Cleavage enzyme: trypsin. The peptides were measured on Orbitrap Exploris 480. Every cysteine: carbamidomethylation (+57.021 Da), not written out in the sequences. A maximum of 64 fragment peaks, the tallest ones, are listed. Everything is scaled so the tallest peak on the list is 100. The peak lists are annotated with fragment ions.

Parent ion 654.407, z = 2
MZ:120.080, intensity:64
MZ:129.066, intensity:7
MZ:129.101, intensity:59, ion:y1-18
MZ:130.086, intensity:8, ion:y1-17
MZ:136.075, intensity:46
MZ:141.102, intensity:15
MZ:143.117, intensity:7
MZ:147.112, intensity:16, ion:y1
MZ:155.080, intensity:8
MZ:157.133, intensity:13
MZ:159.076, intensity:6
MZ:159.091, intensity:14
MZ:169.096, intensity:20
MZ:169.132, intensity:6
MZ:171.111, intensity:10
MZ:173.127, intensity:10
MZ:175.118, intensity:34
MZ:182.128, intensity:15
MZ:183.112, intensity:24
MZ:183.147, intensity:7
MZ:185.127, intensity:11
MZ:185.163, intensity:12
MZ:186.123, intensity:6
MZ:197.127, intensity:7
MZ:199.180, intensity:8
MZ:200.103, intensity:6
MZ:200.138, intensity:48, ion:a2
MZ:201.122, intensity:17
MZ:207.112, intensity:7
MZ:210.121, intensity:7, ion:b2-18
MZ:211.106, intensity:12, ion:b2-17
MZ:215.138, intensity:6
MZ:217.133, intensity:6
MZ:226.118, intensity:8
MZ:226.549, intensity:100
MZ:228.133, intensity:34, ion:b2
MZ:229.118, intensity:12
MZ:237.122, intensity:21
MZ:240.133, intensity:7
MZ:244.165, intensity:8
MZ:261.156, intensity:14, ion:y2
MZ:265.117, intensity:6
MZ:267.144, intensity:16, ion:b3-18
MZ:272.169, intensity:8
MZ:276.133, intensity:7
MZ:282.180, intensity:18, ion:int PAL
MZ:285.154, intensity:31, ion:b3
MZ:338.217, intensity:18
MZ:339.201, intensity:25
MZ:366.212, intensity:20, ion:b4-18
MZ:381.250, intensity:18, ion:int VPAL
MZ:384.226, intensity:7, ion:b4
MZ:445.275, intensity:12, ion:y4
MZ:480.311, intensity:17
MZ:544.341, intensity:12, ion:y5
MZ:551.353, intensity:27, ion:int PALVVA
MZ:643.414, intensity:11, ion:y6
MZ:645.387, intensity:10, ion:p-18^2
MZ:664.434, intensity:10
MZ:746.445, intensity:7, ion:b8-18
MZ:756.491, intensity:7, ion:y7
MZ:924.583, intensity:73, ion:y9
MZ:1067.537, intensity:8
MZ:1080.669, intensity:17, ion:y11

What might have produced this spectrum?
QVGVPALVVALNK
ID confidence: firm, 99%
Alternative assignments: n/a

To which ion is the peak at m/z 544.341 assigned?
The m/z 544.341 peak is y5, meaning the last 5 residues (VALNK), charge 1+.